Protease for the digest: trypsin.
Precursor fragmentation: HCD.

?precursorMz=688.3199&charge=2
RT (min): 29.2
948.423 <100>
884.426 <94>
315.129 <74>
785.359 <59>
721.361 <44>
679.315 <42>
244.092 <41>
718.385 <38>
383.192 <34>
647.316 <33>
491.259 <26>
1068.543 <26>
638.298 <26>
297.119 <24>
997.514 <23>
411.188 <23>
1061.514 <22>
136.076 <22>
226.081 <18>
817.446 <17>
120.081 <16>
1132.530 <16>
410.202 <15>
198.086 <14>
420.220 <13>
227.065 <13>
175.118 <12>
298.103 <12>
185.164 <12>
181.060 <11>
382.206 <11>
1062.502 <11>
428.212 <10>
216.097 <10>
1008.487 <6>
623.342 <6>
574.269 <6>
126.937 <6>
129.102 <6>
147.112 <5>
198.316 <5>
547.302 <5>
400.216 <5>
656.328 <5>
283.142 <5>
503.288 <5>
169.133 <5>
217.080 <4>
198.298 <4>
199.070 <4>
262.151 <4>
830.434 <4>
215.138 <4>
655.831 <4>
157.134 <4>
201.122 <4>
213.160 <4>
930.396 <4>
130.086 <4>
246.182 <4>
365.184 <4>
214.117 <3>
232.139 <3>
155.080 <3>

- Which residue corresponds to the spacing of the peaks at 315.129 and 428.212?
  It works out to 113.083, which fits leucine or isoleucine (L/I) (residue mass 113.084).

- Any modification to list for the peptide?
  Yes, record oxidation on M7.

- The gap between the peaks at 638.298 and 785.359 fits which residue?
  With a residue mass of 147.068, phenylalanine (F) matches the gap of 147.061.

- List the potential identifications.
  QDAIYFM(+15.99)AGTSR
Estimated confidence: 99%

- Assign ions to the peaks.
  y1 +R = 175.118, y2 +S = 262.151, y4 +GT = 420.220, y5 +A = 491.259, y6 +M(+15.99) = 638.298, y7 +F = 785.359, y8 +Y = 948.423, y9 +I = 1061.514, b2 +QD = 244.092, b3 +A = 315.129, b4 +I = 428.212, y7-CH4SO = 721.361, y8-CH4SO = 884.426, y9-CH4SO = 997.514, y10-CH4SO = 1068.543, b2-H2O = 226.081, b2-NH3 = 227.065, b3-H2O = 297.119, b3-NH3 = 298.103, b4-H2O = 410.202, b4-NH3 = 411.188, a2 = 216.097, a4 = 400.216, precursor-H2O^2+ = 679.315, immonium F = 120.081, immonium Y = 136.076